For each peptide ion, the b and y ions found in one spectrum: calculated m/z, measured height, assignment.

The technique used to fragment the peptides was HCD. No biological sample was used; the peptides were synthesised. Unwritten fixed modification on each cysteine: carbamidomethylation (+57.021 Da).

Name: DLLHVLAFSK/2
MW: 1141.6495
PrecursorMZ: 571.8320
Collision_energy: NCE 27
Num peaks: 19
147.113 17 y1
229.118 56 b2
234.145 31 y2
342.202 8 b3
381.213 14 y3
401.235 100 y7^2
452.250 19 y4
457.777 79 y8^2
479.261 34 b4
514.319 21 y9^2
565.334 44 y5
578.330 29 b5
664.403 53 y6
691.414 14 b6
762.451 21 b7
801.462 62 y7
909.519 12 b8
914.546 19 y8
996.551 6 b9

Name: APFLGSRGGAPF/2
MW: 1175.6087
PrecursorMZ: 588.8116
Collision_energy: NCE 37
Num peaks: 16
166.086 3 y1
169.097 41 b2
263.139 53 y2
316.166 19 b3
334.176 1 y3
422.227 2 b9^2
429.250 4 b4
553.293 3 y11^2
604.320 2 y6
691.352 10 y7
748.374 100 y8
843.447 21 b9
861.458 92 y9
914.484 16 b10
1008.526 83 y10
1105.579 5 y11

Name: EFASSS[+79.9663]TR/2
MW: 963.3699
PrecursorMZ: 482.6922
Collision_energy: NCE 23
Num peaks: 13
175.119 4 y1
276.167 13 y2
277.118 24 b2
309.118 13 y5^2
344.637 49 y6^2
348.155 7 b3
418.171 12 y7^2
435.187 2 b4
443.165 20 y3
530.197 52 y4
617.229 100 y5
688.266 79 y6
835.335 2 y7

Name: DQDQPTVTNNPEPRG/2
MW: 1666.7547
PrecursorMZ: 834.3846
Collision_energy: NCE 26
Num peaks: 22
232.140 1 y2
244.093 48 b2
329.193 28 y3
359.120 29 b3
458.236 3 y4
487.178 30 b4
555.289 33 y5
584.231 1 b5
591.299 27 y11^2
655.328 5 y12^2
669.331 13 y6
685.279 2 b6
712.842 2 y13^2
783.374 14 y7
784.347 9 b7
884.422 51 y8
983.490 9 y9
1084.538 8 y10
1113.481 3 b10
1181.591 100 y11
1309.650 3 y12
1424.676 4 y13

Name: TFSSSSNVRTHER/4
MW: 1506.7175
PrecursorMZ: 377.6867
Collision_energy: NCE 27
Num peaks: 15
175.119 9 y1
249.123 7 b2
304.162 1 y2
333.509 2 y8^3
349.688 3 y5^2
362.520 1 y9^3
391.530 2 y10^3
399.222 7 y6^2
441.220 1 y3
456.244 13 y7^2
499.760 32 y8^2
542.268 2 y4
543.276 100 y9^2
586.792 61 y10^2
630.308 20 y11^2

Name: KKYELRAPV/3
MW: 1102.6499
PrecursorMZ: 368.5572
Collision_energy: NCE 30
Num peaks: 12
118.086 22 y1
129.102 94 b2^2
215.139 64 y2
286.176 11 y3
409.748 56 b6^2
442.277 44 y4
445.266 100 b7^2
488.285 14 y8^2
493.793 11 b8^2
549.303 8 b4
555.361 39 y5
684.404 14 y6

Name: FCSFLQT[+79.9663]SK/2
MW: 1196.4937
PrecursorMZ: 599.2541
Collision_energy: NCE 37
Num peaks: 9
147.113 100 y1
234.145 41 y2
308.106 69 b2
395.138 59 b3
415.159 31 y3
543.217 13 y4
656.302 38 y5
803.370 32 y6
890.402 64 y7

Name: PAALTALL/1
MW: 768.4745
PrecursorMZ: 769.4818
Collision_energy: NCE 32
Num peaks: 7
169.097 19 b2
240.134 100 b3
245.186 6 y2
353.218 46 b4
454.266 25 b5
525.303 65 b6
638.387 20 b7

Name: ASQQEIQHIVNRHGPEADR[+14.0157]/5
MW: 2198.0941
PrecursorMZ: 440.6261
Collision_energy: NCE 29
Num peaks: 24
159.076 18 b2
189.135 31 y1
301.151 11 y5^2
304.162 13 y2
329.661 5 y6^2
375.199 21 y3
398.191 3 y7^2
426.562 5 y11^3
472.248 66 y12^3
476.241 10 y8^2
504.241 15 y4
514.934 15 y13^3
533.263 33 y9^2
552.629 28 y14^3
582.797 100 y10^2
595.643 36 y15^3
601.294 11 y5
632.654 69 b17^3
638.329 19 y16^3
639.339 80 y11^2
658.315 13 y6
707.869 41 y12^2
771.898 17 y13^2
795.374 5 y7